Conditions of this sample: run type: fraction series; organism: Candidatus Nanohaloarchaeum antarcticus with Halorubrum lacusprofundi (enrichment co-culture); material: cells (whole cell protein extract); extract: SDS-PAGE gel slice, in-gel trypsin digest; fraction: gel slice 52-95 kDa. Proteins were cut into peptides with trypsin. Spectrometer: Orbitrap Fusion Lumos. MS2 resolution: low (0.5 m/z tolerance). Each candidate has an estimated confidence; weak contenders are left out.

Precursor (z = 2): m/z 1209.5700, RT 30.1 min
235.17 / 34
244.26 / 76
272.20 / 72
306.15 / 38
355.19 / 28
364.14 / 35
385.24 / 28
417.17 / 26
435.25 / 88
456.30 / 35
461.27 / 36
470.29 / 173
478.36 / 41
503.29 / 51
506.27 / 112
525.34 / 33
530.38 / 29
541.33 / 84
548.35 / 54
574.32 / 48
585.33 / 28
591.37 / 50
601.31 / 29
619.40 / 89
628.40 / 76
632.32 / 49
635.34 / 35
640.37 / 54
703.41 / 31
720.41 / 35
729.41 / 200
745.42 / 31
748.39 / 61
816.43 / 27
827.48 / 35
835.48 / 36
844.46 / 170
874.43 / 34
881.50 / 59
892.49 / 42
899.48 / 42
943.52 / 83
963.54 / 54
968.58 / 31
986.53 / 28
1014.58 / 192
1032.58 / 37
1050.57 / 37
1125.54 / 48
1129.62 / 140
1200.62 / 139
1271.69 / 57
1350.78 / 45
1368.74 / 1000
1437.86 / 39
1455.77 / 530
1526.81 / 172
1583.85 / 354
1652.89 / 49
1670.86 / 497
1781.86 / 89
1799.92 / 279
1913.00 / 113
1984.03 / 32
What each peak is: b2 235.17, y2 244.26, b3 306.15, y3-H2O 355.19, b4-H2O 417.17, b4 435.25, y4 470.29, a5 478.36, b5 506.27, y5 541.33, a6 591.37, b6 619.40, y6 628.40, a7 720.41, y7 729.41, b7 748.39, y8-NH3 827.48, b8 835.48, y8 844.46, b9-H2O 874.43, b9 892.49, y9 943.52, b10 963.54, y10 1014.58, b11-H2O 1032.58, b11 1050.57, y11 1129.62, y14-H2O 1350.78, y14 1368.74, y15-H2O 1437.86, y15 1455.77, y16 1526.81, y17 1583.85, y18-H2O 1652.89, y18 1670.86, y19-H2O 1781.86, y19 1799.92, y20 1913.00, y21 1984.03
Best candidate: AYAEALESGASPAADAVDTSAPEPK
Probability: 0.99
PTMs: none
Explained intensity: 83%
Bonds covered: 19 of 24
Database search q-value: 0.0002
Order not shown by the fragments: A1-Y2, P12-A14, P22-E23, P24-K25